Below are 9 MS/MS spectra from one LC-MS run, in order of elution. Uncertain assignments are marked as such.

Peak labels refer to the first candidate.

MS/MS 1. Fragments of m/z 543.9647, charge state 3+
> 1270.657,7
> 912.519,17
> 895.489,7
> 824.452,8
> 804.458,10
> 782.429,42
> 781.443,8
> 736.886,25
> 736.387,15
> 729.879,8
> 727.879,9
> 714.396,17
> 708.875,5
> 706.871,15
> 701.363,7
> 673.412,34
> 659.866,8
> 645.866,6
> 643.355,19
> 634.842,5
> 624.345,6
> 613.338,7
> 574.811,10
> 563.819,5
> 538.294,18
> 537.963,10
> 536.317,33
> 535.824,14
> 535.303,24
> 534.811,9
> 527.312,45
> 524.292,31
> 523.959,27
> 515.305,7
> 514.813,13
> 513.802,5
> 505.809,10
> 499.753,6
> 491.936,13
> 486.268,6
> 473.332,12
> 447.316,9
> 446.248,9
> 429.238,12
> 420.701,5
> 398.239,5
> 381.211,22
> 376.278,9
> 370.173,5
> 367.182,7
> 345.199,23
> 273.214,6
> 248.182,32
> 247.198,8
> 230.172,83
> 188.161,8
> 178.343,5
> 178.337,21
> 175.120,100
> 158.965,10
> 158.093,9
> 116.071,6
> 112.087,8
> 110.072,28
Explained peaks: {"175.12": "y1+ +R", "643.36": "y9++", "429.24": "y9+++", "345.20": "b1+ +(tmt)-D", "574.81": "b6++", "624.35": "b7++ +V", "659.87": "b8++ +A", "158.09": "y1-NH3+", "634.84": "y9-NH3++", "537.96": "precursor-H2O+++", "538.29": "precursor-NH3+++", "110.07": "imm. H", "112.09": "imm. R-NH3", "230.17": "tag ion"}
Peptide call: (tmt)-DAHK(tmt)SEVAHR + a sodium ion in place of a proton (+21.982 Da) (site open) (0.90)
Neutral mass: 1628.872 Da

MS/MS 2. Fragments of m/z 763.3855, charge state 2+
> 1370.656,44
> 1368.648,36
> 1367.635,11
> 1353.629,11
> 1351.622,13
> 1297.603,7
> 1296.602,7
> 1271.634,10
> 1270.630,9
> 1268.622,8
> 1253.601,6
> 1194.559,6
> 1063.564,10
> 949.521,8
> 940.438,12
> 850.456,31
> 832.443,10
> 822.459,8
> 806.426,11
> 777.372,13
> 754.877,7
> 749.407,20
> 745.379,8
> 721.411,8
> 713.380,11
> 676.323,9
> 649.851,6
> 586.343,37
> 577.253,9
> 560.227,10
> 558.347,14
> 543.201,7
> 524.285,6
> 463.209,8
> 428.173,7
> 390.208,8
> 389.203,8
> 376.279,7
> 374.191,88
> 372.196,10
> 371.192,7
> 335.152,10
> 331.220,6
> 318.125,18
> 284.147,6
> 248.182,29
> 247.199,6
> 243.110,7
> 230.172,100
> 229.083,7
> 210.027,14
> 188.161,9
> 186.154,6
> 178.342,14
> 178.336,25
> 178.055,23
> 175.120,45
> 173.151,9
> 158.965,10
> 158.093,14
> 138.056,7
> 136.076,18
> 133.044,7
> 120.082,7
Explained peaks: {"175.12": "y1+ +R", "335.15": "y2+ +C(cam)", "463.21": "y3+ +Q", "577.25": "y4+ +N", "676.32": "y5+ +V", "777.37": "y6+ +T", "940.44": "y7+ +Y", "586.34": "b2+ +(tmt)-QK(succ)", "749.41": "b3+ +Y", "850.46": "b4+ +T", "949.52": "b5+ +V", "1063.56": "b6+ +N", "158.09": "y1-NH3+", "318.13": "y2-NH3+", "560.23": "y4-NH3+", "832.44": "b4-H2O+", "558.35": "a2+", "721.41": "a3+", "822.46": "a4+", "754.88": "precursor-NH3++", "133.04": "imm. C(cam)", "136.08": "imm. Y", "230.17": "tag ion"}
Peptide call: (tmt)-QK(succ)YTVNQC(cam)R (0.90)
Explained intensity: 44%
Cleavages seen: 7 of 8
Neutral mass: 1524.756 Da
Stretches of unproven order: Q1-K2

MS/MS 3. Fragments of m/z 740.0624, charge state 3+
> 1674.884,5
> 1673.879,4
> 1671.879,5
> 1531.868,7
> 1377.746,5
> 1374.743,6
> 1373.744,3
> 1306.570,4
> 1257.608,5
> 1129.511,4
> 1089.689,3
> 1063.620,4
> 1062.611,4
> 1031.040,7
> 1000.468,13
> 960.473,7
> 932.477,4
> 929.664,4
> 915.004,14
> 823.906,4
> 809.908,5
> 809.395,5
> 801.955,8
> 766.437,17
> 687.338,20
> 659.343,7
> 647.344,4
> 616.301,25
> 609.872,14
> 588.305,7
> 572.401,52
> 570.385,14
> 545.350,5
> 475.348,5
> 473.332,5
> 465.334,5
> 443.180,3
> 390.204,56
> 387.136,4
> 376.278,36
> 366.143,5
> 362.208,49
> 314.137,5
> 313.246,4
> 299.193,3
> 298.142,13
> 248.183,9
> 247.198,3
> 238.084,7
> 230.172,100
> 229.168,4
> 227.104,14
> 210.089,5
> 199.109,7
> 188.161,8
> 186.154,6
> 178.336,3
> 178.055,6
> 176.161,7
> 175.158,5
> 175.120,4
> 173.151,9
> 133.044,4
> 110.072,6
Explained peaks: {"376.28": "y1+ +K(tmt)", "475.35": "y2+ +V", "572.40": "y3+ +P", "929.66": "y4+ +K(tmt)", "465.33": "y4++", "1089.69": "y5+ +C(cam)", "545.35": "y5++", "609.87": "y6++ +E", "1531.87": "y9+ +PTD", "766.44": "y9++", "801.96": "y10++ +A", "915.00": "y12++ +PE", "390.20": "b1+ +(tmt)-C(cam)", "616.30": "b3+ +PE", "687.34": "b4+ +A", "1000.47": "b7+ +PTD", "1129.51": "b8+ +E", "823.91": "b10++ +C(cam)K(tmt)", "362.21": "a1+", "588.31": "a3+", "659.34": "a4+", "199.11": "int PT", "227.10": "int PE", "298.14": "int PEA", "314.14": "int PTD", "443.18": "int PTDE", "647.34": "int EC(cam)K(tmt)", "960.47": "int PTDEC(cam)K(tmt)", "133.04": "imm. C(cam)", "230.17": "tag ion"}
Peptide call: (tmt)-C(cam)PEAPTDEC(cam)K(tmt)PVK(tmt) (0.99)
Explained intensity: 73%
Cleavages seen: 9 of 12
Neutral mass: 2217.165 Da
Stretches of unproven order: P2-E3, P5-D7

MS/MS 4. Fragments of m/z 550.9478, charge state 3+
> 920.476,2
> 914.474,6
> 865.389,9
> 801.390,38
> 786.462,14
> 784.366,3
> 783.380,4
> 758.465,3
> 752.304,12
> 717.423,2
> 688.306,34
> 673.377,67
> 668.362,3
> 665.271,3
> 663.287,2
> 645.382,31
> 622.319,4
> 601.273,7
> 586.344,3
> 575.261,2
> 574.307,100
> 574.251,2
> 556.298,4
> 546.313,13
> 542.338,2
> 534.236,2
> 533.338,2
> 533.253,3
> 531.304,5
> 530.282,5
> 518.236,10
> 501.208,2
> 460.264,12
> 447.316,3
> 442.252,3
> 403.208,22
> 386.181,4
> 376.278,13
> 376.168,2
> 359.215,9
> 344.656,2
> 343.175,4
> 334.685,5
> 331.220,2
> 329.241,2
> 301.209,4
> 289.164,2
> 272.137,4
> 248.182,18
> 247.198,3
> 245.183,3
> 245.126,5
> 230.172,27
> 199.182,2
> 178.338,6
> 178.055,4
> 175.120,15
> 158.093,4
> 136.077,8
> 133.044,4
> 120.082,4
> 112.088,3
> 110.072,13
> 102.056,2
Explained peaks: {"175.12": "y1+ +R", "289.16": "y2+ +N", "403.21": "y3+ +N", "518.24": "y4+ +D", "665.27": "y5+ +M(ox)", "752.30": "y6+ +S", "865.39": "y7+ +L", "359.22": "b1+ +(tmt)-E", "460.26": "b2+ +T", "574.31": "b3+ +N", "673.38": "b4+ +V", "786.46": "b5+ +I", "158.09": "y1-NH3+", "272.14": "y2-NH3+", "386.18": "y3-NH3+", "501.21": "y4-NH3+", "601.27": "y5-CH4SO+", "688.31": "y6-CH4SO+", "801.39": "y7-CH4SO+", "914.47": "y8-CH4SO+", "442.25": "b2-H2O+", "556.30": "b3-H2O+", "331.22": "a1+", "546.31": "a3+", "645.38": "a4+", "758.47": "a5+", "102.06": "imm. E", "112.09": "imm. R-NH3", "230.17": "tag ion"}
Peptide call: (tmt)-ETNVILSM(ox)DNNR (0.99)
Explained intensity: 75%
Cleavages seen: 11 of 11
Neutral mass: 1649.822 Da
Stretches of unproven order: none

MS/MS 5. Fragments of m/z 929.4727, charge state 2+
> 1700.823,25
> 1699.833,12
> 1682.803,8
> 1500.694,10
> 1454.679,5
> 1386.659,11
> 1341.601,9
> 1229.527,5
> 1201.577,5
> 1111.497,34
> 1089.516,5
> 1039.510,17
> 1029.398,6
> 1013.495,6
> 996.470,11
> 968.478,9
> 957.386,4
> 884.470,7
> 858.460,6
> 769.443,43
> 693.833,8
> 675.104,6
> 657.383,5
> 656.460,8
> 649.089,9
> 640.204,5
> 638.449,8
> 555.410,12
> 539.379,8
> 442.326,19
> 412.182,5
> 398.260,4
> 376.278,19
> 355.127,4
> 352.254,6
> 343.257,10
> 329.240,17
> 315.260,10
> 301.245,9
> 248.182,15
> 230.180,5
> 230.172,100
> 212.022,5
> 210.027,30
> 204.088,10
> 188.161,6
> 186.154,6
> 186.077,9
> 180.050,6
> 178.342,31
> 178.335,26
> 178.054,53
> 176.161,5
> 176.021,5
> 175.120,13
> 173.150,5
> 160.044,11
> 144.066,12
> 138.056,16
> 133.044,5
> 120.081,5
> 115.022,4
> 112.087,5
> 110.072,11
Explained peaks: {"376.28": "y1+ +K(tmt)", "884.47": "y6+", "1201.58": "y9+ +MGE", "1386.66": "y11+ +GQ", "693.83": "y11++", "343.26": "b1+ +(tmt)-L", "657.38": "b4+ +EGQ", "1111.50": "b8+", "315.26": "a1+", "230.17": "tag ion"}
Peptide call: (tmt)-LEGQMGEDGNSIK(tmt) + a sodium ion in place of a proton (+21.982 Da) (site open) (0.90)
Neutral mass: 1856.931 Da

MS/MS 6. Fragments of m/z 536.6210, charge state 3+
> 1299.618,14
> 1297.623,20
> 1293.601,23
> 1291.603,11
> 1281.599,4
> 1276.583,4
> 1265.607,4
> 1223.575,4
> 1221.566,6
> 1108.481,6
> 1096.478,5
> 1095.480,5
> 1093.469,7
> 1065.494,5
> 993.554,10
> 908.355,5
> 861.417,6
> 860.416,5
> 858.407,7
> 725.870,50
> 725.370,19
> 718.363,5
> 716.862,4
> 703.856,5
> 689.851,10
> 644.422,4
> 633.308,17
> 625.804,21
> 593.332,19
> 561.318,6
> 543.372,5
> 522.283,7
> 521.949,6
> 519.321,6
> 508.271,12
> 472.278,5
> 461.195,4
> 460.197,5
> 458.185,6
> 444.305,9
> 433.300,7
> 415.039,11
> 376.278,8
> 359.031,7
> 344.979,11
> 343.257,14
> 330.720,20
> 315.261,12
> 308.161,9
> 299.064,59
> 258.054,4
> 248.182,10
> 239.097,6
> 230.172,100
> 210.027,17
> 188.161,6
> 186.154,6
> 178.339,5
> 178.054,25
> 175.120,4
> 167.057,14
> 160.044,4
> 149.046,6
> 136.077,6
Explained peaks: {"376.28": "y1+ +K(tmt)", "433.30": "y2+ +G", "593.33": "y3+ +C(cam)", "1065.49": "y7+", "1265.61": "y9+ +TV", "633.31": "y9++", "343.26": "b1+ +(tmt)-L", "444.31": "b2+ +T", "543.37": "b3+ +V", "644.42": "b4+ +T", "315.26": "a1+", "136.08": "imm. Y", "230.17": "tag ion"}
Peptide call: (tmt)-LTVTAYDC(cam)GK(tmt) + a sodium ion in place of a proton (+21.982 Da) (site open) (0.40)
Neutral mass: 1606.841 Da

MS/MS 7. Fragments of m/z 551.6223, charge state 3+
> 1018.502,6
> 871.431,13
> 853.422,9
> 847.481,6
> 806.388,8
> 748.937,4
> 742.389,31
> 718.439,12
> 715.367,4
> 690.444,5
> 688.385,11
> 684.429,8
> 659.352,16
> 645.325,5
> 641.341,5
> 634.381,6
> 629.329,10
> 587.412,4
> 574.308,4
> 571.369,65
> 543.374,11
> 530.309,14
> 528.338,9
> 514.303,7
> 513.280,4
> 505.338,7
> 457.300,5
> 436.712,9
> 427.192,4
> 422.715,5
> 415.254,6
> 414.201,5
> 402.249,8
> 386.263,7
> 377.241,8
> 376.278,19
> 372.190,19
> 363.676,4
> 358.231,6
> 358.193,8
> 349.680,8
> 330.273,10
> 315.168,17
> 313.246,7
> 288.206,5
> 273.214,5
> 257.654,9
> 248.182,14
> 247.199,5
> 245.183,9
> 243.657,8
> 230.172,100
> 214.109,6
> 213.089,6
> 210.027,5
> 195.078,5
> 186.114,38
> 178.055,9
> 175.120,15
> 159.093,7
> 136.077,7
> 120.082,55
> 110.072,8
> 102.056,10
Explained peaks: {"175.12": "y1+ +R", "288.21": "y2+ +L", "402.25": "y3+ +N", "530.31": "y4+ +Q", "659.35": "y5+ +E", "806.39": "y6+ +M(ox)", "571.37": "b2+ +(tmt)-IK(succ)", "718.44": "b3+ +F", "847.48": "b4+ +E", "513.28": "y4-NH3+", "641.34": "y5-H2O+", "742.39": "y6-CH4SO+", "871.43": "y7-CH4SO+", "1018.50": "y8-CH4SO+", "543.37": "a2+", "690.44": "a3+", "102.06": "imm. E", "120.08": "imm. F", "230.17": "tag ion"}
Peptide call: (tmt)-IK(succ)FEM(ox)EQNLR (0.90)
Explained intensity: 51%
Cleavages seen: 8 of 9
Neutral mass: 1651.845 Da
Stretches of unproven order: I1-K2

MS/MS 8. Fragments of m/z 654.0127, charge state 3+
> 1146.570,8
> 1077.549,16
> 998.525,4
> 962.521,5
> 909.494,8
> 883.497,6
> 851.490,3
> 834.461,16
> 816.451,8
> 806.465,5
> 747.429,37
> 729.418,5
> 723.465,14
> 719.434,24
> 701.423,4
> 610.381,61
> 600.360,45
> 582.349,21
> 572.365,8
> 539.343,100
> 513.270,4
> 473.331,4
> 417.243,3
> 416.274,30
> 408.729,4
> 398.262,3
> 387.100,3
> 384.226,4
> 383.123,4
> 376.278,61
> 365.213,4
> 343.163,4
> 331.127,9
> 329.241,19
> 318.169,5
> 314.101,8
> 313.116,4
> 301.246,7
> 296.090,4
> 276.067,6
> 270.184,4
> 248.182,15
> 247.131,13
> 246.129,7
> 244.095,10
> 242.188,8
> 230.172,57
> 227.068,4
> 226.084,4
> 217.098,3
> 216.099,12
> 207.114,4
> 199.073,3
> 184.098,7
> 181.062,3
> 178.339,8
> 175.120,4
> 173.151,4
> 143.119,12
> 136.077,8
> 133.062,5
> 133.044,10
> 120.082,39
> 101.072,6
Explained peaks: {"376.28": "y1+ +K(tmt)", "539.34": "y2+ +Y", "610.38": "y3+ +A", "723.47": "y4+ +L", "883.50": "y5+ +C(cam)", "998.53": "y6+ +N(deam)", "329.24": "b1+ +(tmt)-V", "416.27": "b2+ +S", "600.36": "b4+ +PS", "747.43": "b5+ +F", "834.46": "b6+ +S", "962.52": "b7+ +Q", "1077.55": "b8+ +N(deam)", "398.26": "b2-H2O+", "582.35": "b4-H2O+", "729.42": "b5-H2O+", "816.45": "b6-H2O+", "301.25": "a1+", "572.37": "a4+", "719.43": "a5+", "806.47": "a6+", "216.10": "int SQ", "244.10": "int QN(deam)", "276.07": "int N(deam)C(cam)", "313.12": "int SQN(deam)-H2O", "331.13": "int SQN(deam)", "101.07": "imm. Q", "120.08": "imm. F", "133.04": "imm. C(cam)", "136.08": "imm. Y", "230.17": "tag ion"}
Peptide call: (tmt)-VSPSFSQN(deam)C(cam)LAYK(tmt) (0.99)
Explained intensity: 78%
Cleavages seen: 11 of 12
Neutral mass: 1959.016 Da
Stretches of unproven order: P3-S4

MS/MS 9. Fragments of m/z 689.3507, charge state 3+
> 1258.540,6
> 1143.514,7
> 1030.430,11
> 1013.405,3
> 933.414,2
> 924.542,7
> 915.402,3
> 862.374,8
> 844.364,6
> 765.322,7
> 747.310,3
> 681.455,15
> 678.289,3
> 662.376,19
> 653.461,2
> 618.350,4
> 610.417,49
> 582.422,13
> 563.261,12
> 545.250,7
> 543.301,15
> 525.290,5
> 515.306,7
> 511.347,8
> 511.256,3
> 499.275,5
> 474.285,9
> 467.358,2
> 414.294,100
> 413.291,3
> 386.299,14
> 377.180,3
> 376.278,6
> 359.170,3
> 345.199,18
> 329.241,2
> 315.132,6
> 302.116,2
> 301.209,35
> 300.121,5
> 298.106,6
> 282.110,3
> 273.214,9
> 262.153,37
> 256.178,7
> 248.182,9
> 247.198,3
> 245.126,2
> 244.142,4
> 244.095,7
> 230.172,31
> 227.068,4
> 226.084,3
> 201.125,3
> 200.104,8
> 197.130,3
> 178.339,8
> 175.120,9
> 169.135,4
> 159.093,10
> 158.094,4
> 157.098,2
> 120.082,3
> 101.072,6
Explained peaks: no ion series assigned
Peptide call: no confident match
Neutral mass: 2065.030 Da

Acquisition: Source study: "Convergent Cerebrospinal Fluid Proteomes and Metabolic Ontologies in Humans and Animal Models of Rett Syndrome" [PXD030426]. Organisms in this study: Homo sapiens and Rattus norvegicus. The digesting enzyme was trypsin. How were the spectra acquired? On Orbitrap Fusion Lumos, using HCD.